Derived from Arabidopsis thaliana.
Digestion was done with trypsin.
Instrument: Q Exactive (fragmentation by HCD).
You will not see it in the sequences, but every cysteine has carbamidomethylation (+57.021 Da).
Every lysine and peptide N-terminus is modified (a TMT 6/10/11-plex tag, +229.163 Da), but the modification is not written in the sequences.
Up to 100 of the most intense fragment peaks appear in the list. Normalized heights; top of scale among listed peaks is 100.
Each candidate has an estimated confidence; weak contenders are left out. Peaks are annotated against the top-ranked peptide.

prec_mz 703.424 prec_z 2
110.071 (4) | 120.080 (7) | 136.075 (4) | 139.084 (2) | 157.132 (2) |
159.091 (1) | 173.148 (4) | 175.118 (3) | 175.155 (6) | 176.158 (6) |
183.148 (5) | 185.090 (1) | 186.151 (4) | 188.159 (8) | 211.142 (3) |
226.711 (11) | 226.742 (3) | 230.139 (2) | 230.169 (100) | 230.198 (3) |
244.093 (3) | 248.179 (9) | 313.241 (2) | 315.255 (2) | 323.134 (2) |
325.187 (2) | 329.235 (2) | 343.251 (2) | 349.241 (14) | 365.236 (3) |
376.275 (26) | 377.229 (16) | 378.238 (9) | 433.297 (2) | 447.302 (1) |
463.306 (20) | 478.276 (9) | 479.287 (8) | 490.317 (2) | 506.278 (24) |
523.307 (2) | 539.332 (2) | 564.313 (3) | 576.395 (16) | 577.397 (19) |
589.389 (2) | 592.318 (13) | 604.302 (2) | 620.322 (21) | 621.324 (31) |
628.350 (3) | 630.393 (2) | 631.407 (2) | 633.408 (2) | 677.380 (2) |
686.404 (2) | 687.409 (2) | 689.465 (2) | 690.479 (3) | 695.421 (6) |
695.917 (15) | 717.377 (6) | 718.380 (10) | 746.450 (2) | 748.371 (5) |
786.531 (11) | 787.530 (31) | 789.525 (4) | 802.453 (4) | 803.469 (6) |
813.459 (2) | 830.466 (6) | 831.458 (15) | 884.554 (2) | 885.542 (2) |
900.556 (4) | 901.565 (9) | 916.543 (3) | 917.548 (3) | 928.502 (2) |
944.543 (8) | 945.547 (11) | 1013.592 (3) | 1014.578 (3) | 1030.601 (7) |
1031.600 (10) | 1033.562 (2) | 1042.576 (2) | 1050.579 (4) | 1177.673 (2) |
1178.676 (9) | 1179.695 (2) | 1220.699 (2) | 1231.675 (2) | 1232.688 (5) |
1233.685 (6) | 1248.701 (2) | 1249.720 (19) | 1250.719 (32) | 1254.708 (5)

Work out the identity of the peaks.
230.169 tag ion, 376.275 y1, 506.278 b2, 620.322 b3, 463.306 y2, 576.395 y3, 377.229 b1, 349.241 a1, 592.318 a3, 786.531 y5, 478.276 a2, 378.238 b1 iso1, 1030.601 b7, 120.080 immonium F, 717.377 b4, 830.466 b5, 900.556 y6, 802.453 a5, 689.465 y4, 325.187 internal NPI, 813.459 b5-NH3

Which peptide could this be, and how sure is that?
FENPILSK 99%

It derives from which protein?
Leucine aminopeptidase 1 (LAP1, P30184), residues 52 to 59; the same sequence is also encoded elsewhere (other genes: 1).